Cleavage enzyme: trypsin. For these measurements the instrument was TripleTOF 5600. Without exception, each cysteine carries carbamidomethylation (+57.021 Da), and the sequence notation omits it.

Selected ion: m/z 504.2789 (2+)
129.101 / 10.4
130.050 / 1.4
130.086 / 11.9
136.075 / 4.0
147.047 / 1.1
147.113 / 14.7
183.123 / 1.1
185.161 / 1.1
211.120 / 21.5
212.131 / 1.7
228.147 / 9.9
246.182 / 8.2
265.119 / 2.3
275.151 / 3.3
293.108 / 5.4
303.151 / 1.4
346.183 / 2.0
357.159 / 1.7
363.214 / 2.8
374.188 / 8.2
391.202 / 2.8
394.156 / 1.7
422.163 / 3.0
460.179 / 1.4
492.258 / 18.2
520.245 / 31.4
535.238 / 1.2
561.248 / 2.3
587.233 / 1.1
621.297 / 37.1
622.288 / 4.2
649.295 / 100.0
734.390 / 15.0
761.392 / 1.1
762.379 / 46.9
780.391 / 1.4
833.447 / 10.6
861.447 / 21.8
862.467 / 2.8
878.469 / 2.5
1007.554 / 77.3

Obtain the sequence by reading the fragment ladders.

Neutral mass 1006.543 Da (precursor m/z 504.2789, 2+).

b series, read from the N-terminus, starting from a proton (1.007):
b2 228.147: +227.140 = a gap that could be A + R, or L/I + N, or Q + V
b3 391.202: +163.055 = Y
b4 520.245: +129.043 = E
b5 649.295: +129.050 = E
b6 762.379: +113.084 = L/I
b7 861.447: +99.068 = V
Whole peptide (MH+, less water) minus the last b ion: 128.09 = K

Together the steps give {227.140}YEELVK, with each open stretch written as its mass. Read L as L or I.

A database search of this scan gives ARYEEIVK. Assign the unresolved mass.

227.140: AR, 227.138 by calculation
Whole peptide: calculated 1006.545 Da, measured 1006.543.

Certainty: 99%
Assignments: y1-H2O at 129.101 | y1-NH3 at 130.086 | imm Y at 136.075 | y1 at 147.113 | b2-NH3 at 211.120 | b2 at 228.147 | y2 at 246.182 | a3 at 363.214 | b3-NH3 at 374.188 | b3 at 391.202 | a4 at 492.258 | b4 at 520.245 | int. YEEI at 535.238 | a5 at 621.297 | b5 at 649.295 | b6 at 762.379 | b7 at 861.447 | precursor at 1007.554